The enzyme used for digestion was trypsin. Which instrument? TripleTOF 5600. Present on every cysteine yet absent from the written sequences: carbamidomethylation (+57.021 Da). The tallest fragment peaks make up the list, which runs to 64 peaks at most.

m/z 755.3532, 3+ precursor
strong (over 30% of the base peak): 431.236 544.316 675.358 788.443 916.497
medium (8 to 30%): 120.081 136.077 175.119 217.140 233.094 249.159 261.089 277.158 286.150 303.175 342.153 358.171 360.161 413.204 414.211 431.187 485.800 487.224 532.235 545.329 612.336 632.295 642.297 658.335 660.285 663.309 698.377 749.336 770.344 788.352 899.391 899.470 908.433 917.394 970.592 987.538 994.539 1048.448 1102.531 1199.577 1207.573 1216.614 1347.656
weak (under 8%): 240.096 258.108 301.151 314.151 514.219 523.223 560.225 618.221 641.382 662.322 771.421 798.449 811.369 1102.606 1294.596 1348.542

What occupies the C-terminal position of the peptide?
Arginine (R).

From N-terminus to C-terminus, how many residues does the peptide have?
Residue count: 19.

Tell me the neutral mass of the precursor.
The calculation (m/z − 1.00728) × 3 returns 2263.038 Da.

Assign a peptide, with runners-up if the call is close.
EMVATQQEMNDAQLMLQQR
Match confidence: confident, 99%

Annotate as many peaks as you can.
175.12 y1+, 233.09 a2+, 240.10 int QE-H2O, 258.11 int QE, 261.09 b2+, 286.15 y2-NH3+, 301.15 int ATQ, 303.18 y2+, 342.15 b3-H2O+, 358.17 int TQQ, 360.16 b3+, 414.21 y3-NH3+, 431.19 b4+, 431.24 y3+, 532.24 b5+, 544.32 y4+, 642.30 b6-H2O+, 658.34 y5-NH3+, 675.36 y5+, 749.34 p-H2O+++, 770.34 b7-H2O+, 771.42 y6-NH3+, 788.35 b7+, 788.44 y6+, 899.39 b8-H2O+, 899.47 y7-NH3+, 908.43 y15-H2O++, 916.50 y7+, 917.39 b8+, 987.54 y8+, 1048.45 b9+, 1199.58 y10-NH3+, 1216.61 y10+, 1347.66 y11+, 1348.54 b12+

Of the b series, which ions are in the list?
b2, b3, b4, b5, b7, b8, b9 and b12.

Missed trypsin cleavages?
None.

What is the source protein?
NADH dehydrogenase [ubiquinone] 1 beta subcomplex subunit 7 (NDUFB7, F1SCH1), residues 38 to 56.

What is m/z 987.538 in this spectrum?
m/z 987.538 is identified as y8+, representing the last 8 residues (AQLMLQQR), charge 1+.